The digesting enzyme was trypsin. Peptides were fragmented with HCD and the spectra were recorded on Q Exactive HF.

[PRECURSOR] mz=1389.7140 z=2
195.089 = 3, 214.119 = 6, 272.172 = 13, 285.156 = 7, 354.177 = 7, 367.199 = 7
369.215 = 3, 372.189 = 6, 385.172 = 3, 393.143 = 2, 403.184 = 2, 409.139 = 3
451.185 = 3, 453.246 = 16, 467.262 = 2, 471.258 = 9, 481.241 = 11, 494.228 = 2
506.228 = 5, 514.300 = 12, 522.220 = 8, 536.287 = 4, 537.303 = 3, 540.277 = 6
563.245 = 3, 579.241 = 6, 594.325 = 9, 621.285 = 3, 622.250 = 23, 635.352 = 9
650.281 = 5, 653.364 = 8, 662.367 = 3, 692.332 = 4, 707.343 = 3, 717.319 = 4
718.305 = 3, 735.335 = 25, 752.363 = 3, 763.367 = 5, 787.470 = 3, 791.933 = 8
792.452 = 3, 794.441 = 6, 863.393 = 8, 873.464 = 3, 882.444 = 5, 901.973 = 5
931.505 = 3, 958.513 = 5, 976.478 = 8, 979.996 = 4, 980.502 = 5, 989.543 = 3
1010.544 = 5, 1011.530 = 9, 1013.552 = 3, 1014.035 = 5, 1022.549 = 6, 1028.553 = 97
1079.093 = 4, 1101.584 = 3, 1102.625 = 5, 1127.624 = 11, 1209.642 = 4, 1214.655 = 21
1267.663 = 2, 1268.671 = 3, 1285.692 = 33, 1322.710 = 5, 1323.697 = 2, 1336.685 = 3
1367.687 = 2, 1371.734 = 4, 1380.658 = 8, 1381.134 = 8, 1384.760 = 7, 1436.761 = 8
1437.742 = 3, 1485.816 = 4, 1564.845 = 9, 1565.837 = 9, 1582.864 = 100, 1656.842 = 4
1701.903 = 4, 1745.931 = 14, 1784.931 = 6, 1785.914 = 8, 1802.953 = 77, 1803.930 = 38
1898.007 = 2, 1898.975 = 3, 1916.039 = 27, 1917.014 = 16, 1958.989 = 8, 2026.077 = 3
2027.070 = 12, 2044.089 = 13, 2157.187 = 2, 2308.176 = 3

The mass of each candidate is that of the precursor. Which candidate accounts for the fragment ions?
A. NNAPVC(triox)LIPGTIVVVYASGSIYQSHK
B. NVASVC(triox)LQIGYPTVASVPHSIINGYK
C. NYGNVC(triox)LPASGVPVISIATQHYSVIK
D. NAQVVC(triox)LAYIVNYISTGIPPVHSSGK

Candidate B. b and y ion matches: 2 for A, 32 for B, 1 for C and 0 for D.

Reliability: 0.90
Matched peaks: 214.12: b2, 285.16: b3, 354.18: b4-H2O, 367.20: y3, 369.22: int. PTVA, 372.19: b4, 393.14: int. C(triox)LQ, 409.14: int. ASVC(triox), 451.19: int. SVC(triox)L, 453.25: b5-H2O, 471.26: b5, 481.24: y4, 506.23: int. C(triox)LQI, 594.33: y5, 622.25: b6, 662.37: int. PHSIIN, 707.34: a7, 717.32: b7-H2O, 718.31: b7-NH3, 735.34: b7, 791.93: y15^2+, 794.44: y7, 863.39: b8, 873.46: y16^2+, 901.97: y17^2+, 931.51: y8, 958.51: y18^2+, 976.48: b9, 1010.54: y9-H2O, 1011.53: y9-NH3, 1013.55: y19-H2O^2+, 1014.04: y19-NH3^2+, 1022.55: y19^2+, 1028.55: y9, 1079.09: y20^2+, 1127.62: y10, 1214.66: y11, 1268.67: y12-NH3, 1285.69: y12, 1323.70: y25-H2O^2+, 1384.76: y13, 1485.82: y14, 1564.85: y15-H2O, 1565.84: y15-NH3, 1582.86: y15, 1745.93: y16, 1784.93: y17-H2O, 1785.91: y17-NH3, 1802.95: y17, 1898.01: y18-H2O, 1916.04: y18, 2026.08: y19-H2O, 2027.07: y19-NH3, 2044.09: y19, 2157.19: y20, 2308.18: y21